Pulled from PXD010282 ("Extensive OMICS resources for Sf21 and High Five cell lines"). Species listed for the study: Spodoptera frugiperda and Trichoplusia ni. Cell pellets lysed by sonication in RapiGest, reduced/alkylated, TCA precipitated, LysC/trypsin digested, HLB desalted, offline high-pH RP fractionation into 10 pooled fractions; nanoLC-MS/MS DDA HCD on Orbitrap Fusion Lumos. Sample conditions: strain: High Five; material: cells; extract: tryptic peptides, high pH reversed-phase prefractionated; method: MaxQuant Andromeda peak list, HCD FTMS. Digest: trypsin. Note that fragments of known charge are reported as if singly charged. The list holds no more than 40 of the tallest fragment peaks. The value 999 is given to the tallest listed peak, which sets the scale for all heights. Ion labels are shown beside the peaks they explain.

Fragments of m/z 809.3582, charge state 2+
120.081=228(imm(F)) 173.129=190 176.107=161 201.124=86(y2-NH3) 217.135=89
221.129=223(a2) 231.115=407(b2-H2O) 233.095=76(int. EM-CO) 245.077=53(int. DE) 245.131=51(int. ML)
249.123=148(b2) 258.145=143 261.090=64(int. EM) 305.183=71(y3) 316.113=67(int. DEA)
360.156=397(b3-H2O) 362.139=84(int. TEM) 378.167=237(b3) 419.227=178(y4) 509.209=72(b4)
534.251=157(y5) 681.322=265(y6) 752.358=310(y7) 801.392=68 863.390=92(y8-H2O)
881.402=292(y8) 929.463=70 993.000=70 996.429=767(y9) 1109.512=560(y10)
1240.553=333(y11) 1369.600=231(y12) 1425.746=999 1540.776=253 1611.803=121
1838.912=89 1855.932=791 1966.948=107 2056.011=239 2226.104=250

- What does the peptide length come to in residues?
  The peptide has 14 residues.

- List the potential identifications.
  {"FTEMLDEAFDNSAK": "99%"}

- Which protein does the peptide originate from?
  Glycine N-methyltransferase (LOC113508201, A0A7E5X1C5, Trichoplusia ni), residues 249 to 262.